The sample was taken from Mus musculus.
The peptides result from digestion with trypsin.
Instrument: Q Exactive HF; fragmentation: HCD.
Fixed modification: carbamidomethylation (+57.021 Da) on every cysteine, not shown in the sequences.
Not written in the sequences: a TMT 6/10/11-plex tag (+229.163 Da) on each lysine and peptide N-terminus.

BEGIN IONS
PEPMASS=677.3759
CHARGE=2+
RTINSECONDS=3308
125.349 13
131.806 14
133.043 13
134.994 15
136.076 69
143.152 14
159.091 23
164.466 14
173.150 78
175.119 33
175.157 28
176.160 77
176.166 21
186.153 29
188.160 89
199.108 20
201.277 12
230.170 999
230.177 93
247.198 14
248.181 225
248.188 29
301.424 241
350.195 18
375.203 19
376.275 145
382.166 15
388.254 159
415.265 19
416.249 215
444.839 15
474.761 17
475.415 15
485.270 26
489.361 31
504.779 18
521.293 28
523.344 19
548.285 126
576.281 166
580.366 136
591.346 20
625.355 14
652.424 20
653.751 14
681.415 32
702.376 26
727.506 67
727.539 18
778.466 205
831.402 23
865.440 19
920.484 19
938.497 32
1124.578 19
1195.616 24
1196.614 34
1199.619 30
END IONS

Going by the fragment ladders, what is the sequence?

The 2+ precursor ion, m/z 677.3759, has neutral mass 1352.737 Da.

y ladder (C-terminus first), start = water + proton (19.018):
y1 376.275: +357.257 = K(+229.16)
y2 523.344: +147.069 = F
y3 580.366: +57.022 = G
y4 681.415: +101.049 = T
y5 778.466: +97.051 = P
y6 938.497: +160.031 = C(+57.02)
Step from the last y ion to MH+: 415.25 = W with the terminal +229.16

b-ion ladder, read starting at the N-terminus, from a single proton (1.007):
b1 416.249: +415.242 = W with the terminal +229.16
b2 576.281: +160.032 = C(+57.02)
b 831.402: +255.121 = a gap, left open
What is left from the last b ion to MH+ less water: 504.33 = a gap, perhaps F + K(+229.16)

For the matched peptide, WCPTGFK, the calculated mass is 1352.732 Da.

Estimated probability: 99%
Matched peaks:
Imm-C(cam) 133.043
Imm-W 159.091
tag ion 230.170
y1 376.275
a1 388.254
b1 416.249
y2 523.344
a2 548.285
b2 576.281
y3 580.366
y4 681.415
y5 778.466
b5 831.402
y6-H2O 920.484
y6 938.497